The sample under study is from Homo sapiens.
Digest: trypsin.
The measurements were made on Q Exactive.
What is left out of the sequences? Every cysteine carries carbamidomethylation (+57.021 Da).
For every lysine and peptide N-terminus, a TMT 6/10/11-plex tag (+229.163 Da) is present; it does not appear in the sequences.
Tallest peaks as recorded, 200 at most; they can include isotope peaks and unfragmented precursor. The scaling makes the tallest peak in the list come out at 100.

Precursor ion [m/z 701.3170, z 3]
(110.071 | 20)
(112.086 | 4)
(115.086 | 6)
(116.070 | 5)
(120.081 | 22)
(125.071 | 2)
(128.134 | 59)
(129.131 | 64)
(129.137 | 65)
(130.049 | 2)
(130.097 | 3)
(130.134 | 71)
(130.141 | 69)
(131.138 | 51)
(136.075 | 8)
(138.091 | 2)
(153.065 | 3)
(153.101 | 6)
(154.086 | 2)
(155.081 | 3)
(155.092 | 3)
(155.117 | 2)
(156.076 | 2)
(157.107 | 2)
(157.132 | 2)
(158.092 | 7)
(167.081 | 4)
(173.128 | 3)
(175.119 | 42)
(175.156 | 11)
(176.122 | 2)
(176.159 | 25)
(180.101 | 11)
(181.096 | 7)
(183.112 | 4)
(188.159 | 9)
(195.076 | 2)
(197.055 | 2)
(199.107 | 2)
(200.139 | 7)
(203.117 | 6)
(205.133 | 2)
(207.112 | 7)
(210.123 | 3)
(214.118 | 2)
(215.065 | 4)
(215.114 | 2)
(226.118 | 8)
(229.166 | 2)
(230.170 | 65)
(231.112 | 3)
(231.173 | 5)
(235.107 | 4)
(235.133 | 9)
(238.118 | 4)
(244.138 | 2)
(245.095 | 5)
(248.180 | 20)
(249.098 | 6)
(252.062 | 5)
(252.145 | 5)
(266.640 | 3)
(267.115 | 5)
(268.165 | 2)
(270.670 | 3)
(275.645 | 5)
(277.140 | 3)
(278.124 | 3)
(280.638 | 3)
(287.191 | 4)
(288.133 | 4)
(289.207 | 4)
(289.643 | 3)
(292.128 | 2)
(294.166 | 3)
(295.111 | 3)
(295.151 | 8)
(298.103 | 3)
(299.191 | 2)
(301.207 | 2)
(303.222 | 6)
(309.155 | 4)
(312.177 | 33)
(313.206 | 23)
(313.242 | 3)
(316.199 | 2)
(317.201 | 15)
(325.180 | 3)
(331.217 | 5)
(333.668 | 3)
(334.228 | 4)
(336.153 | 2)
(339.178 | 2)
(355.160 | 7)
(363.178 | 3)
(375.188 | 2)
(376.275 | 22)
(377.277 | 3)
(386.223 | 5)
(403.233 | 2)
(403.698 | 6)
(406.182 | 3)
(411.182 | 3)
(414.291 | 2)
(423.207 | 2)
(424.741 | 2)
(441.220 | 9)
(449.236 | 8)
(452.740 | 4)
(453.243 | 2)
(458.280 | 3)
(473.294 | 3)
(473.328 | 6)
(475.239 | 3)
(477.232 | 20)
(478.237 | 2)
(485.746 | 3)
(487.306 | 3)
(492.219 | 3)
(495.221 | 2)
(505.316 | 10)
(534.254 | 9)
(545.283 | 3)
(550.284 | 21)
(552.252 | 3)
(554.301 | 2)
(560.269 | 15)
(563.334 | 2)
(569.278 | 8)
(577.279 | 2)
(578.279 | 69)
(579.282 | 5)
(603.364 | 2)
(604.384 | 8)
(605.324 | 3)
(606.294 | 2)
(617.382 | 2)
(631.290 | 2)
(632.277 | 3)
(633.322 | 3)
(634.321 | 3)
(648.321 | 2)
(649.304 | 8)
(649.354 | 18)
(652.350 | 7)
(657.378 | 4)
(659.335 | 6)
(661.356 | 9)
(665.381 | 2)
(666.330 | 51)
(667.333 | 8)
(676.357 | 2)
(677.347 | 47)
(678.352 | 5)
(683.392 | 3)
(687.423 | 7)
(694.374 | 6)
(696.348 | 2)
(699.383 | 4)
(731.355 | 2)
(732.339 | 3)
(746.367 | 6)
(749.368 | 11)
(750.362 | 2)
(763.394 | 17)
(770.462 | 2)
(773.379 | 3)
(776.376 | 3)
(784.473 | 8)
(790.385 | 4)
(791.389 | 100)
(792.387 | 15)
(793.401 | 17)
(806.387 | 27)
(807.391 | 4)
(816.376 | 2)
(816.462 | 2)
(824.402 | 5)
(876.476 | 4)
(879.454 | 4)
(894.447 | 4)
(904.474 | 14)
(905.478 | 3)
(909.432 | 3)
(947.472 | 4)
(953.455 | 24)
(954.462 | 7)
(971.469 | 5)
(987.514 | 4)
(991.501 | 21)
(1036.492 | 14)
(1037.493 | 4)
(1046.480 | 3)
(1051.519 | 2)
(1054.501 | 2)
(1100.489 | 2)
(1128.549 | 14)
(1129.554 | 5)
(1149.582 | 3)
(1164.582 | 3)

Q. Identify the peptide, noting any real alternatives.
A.
* SCTVNIM[Oxidation]FGT[Phospho]PQEHR, probability 99%

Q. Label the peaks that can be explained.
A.
- 175.119: y1
- 312.177: y2
- 441.220: y3
- 569.278: y4
- 666.330: y5
- 333.668: y5++
- 317.201: b1
- 477.232: b2
- 578.279: b3
- 677.347: b4
- 791.389: b5
- 904.474: b6
- 157.107: y1-H2O
- 158.092: y1-NH3
- 294.166: y2-H2O
- 295.151: y2-NH3
- 423.207: y3-H2O
- 552.252: y4-NH3
- 648.321: y5-H2O
- 649.304: y5-NH3
- 749.368: y6-H3PO4
- 375.188: y6-H3PO4++
- 806.387: y7-H3PO4
- 403.698: y7-H3PO4++
- 953.455: y8-H3PO4
- 1100.489: y9-H3PO4
- 560.269: b3-H2O
- 659.335: b4-H2O
- 773.379: b5-H2O
- 987.514: b7-CH4SO
- 289.207: a1
- 449.236: a2
- 550.284: a3
- 649.354: a4
- 763.394: a5
- 876.476: a6
- 214.118: int. VN
- 226.118: int. PQ
- 267.115: int. M[Oxidation]F-CO
- 295.111: int. M[Oxidation]F
- 355.160: int. PQE
- 492.219: int. PQEH
- 110.071: Imm-H
- 112.086: Imm-R-NH3
- 120.081: Imm-F
- 230.170: intact tag
- 128.134: reporter ion
- 129.131: reporter ion
- 129.137: reporter ion
- 130.134: reporter ion
- 130.141: reporter ion
- 131.138: reporter ion
- 176.122: y1 iso1
- 231.173: intact tag iso1
- 478.237: b2 iso1
- 579.282: b3 iso1
- 667.333: y5 iso1
- 678.352: b4 iso1
- 792.387: b5 iso1
- 807.391: y7-H3PO4 iso1
- 905.478: b6 iso1
- 954.462: y8-H3PO4 iso1

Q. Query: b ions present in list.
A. b1, b2, b3, b4, b5 and b6.

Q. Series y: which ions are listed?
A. y1, y2, y3, y4 and y5.

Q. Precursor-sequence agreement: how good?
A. Theoretical m/z 701.3181; mass error -1.6 ppm.